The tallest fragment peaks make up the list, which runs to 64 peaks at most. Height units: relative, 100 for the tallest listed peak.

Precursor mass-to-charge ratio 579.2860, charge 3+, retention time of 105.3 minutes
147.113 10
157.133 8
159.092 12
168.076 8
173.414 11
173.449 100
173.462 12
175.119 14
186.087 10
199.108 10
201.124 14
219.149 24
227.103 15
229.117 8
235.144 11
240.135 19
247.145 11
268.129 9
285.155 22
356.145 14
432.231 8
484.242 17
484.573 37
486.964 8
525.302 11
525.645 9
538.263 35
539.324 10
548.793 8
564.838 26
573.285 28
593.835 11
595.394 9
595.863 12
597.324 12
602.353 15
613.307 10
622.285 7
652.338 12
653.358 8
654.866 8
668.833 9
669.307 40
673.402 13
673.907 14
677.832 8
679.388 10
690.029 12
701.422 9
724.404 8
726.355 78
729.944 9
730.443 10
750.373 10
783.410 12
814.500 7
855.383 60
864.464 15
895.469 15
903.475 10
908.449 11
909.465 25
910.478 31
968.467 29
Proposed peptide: QGVPEEKIWMSFER
ID confidence: 99%
Competing matches: none found
Calculated mass: 1734.8399 Da | Error: -2.2 ppm | Intensity explained: 46% | Bonds covered: 10 of 13 | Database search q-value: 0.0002 | Precursor neutral mass: 1734.836 Da | Residues whose order the peaks leave open: Q1-G2, S11-E13
Ions assigned:
147.113 10 ?
157.133 8 ?
159.092 12 imm W
168.076 8 b2-H2O+
173.414 11 ?
173.449 100 ?
173.462 12 ?
175.119 14 y1+
186.087 10 b2+
199.108 10 ?
201.124 14 ?
219.149 24 ?
227.103 15 ?
229.117 8 ?
235.144 11 ?
240.135 19 ?
247.145 11 ?
268.129 9 b3-NH3+
285.155 22 b3+
356.145 14 int(PEE)
432.231 8 b8-H2O++
484.242 17 int(PEEK)
484.573 37 y11+++
486.964 8 ?
525.302 11 ?
525.645 9 ?
538.263 35 y4+
539.324 10 ?
548.793 8 y8++
564.838 26 ?
573.285 28 prec-H2O+++
593.835 11 ?
595.394 9 ?
595.863 12 ?
597.324 12 int(PEEKI)
602.353 15 ?
613.307 10 y9++
622.285 7 b6-H2O+
652.338 12 ?
653.358 8 ?
654.866 8 ?
668.833 9 y10-H2O++
669.307 40 y5+
673.402 13 ?
673.907 14 ?
677.832 8 y10++
679.388 10 ?
690.029 12 ?
701.422 9 ?
724.404 8 ?
726.355 78 y11++
729.944 9 ?
730.443 10 ?
750.373 10 b7-H2O+
783.410 12 int(PEEKIW)
814.500 7 ?
855.383 60 y6+
864.464 15 ?
895.469 15 ?
903.475 10 ?
908.449 11 ?
909.465 25 ?
910.478 31 ?
968.467 29 y7+

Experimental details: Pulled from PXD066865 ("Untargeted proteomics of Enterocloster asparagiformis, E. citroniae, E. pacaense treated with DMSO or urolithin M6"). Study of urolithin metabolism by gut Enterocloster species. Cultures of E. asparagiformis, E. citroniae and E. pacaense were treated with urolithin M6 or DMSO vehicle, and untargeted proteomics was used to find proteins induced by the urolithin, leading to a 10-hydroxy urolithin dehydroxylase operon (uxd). Sample conditions: material: cell lysate; treatment: vehicle (DMSO); time: 4 h. Cleaved with trypsin. Acquisition instrument: Orbitrap Fusion.